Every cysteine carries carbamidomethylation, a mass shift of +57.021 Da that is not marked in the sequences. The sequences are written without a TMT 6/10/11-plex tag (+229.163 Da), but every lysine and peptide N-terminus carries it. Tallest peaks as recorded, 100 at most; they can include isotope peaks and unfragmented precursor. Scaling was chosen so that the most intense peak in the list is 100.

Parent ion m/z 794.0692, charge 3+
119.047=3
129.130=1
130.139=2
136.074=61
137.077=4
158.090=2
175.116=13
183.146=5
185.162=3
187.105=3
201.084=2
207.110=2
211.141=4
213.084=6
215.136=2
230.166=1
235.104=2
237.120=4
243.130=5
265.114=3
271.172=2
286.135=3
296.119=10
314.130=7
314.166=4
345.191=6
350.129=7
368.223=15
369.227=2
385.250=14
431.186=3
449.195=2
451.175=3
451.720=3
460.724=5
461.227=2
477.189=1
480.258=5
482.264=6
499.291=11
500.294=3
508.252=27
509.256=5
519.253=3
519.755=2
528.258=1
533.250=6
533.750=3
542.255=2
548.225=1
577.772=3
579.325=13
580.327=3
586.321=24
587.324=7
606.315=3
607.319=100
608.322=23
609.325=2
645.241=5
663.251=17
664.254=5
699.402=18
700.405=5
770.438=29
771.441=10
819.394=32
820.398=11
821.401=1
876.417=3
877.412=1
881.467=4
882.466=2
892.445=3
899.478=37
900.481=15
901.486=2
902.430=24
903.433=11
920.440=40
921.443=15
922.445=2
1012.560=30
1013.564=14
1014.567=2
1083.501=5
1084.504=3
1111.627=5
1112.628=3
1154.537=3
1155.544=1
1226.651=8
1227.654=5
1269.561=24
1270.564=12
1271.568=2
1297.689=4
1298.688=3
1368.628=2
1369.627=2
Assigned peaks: 175.116 [y1], 385.250 [y3], 499.291 [y4], 586.321 [y5], 699.402 [y6], 770.438 [y7], 899.478 [y8], 1012.560 [y9], 1111.627 [y10], 1226.651 [y11], 1297.689 [y12], 345.191 [b1], 508.252 [b2], 607.319 [b3], 819.394 [b5], 920.440 [b6], 1083.501 [b7], 1154.537 [b8], 1269.561 [b9], 1368.628 [b10], 158.090 [y1-NH3], 271.172 [y2-NH3], 368.223 [y3-NH3], 482.264 [y4-NH3], 881.467 [y8-H2O], 902.430 [b6-H2O], 480.258 [a2], 579.325 [a3], 892.445 [a6], 183.146 [PI-CO internal], 201.084 [EA internal], 207.110 [YA-CO internal], 211.141 [PI internal], 213.084 [PD internal], 215.136 [IE-CO internal], 235.104 [YA internal], 237.120 [TY-CO internal], 243.130 [IE internal], 265.114 [TY internal], 286.135 [ADV internal], 296.119 [PDT-H2O internal], 314.130 [PDT internal], 314.166 [IEA internal], 350.129 [YAD internal], 449.195 [YADV internal], 451.175 [DTYA internal], 477.189 [PDTY internal], 548.225 [PDTYA internal], 663.251 [PDTYAD internal], 136.074 [immonium Y], 230.166 [intact tag], 129.130 [tag reporter], 130.139 [tag reporter], 137.077 [immonium Y isotope], 369.227 [y3-NH3 isotope], 500.294 [y4 isotope], 509.256 [b2 isotope], 580.327 [a3 isotope], 587.324 [y5 isotope], 608.322 [b3 isotope], 609.325 [b3 2nd isotope], 664.254 [PDTYAD internal isotope], 700.405 [y6 isotope], 771.441 [y7 isotope], 820.398 [b5 isotope], 821.401 [b5 2nd isotope], 882.466 [y8-H2O isotope], 900.481 [y8 isotope], 901.486 [y8 2nd isotope], 903.433 [b6-H2O isotope], 921.443 [b6 isotope], 922.445 [b6 2nd isotope], 1013.564 [y9 isotope], 1014.567 [y9 2nd isotope], 1084.504 [b7 isotope], 1112.628 [y10 isotope], 1155.544 [b8 isotope], 1227.654 [y11 isotope], 1270.564 [b9 isotope], 1271.568 [b9 2nd isotope], 1298.688 [y12 isotope], 1369.627 [b10 isotope]
Best match: DYVPDTYADVIEALSNPIR [99%]
Mods: only the fixed ones | Mass error: -12.7 ppm | Explained intensity: 94% | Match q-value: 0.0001 | Precursor neutral mass: 2379.186 Da

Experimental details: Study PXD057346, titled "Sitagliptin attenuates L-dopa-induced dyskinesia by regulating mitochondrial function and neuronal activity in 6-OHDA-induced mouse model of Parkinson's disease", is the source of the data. Source species: Mus musculus. The sample: run type: fraction series; material: striatum; mixed conditions: vehicle + L-dopa and sitagliptin + L-dopa; fraction: fraction 01. Proteolysis: trypsin. Instrument and fragmentation method: Orbitrap Exploris 240, HCD.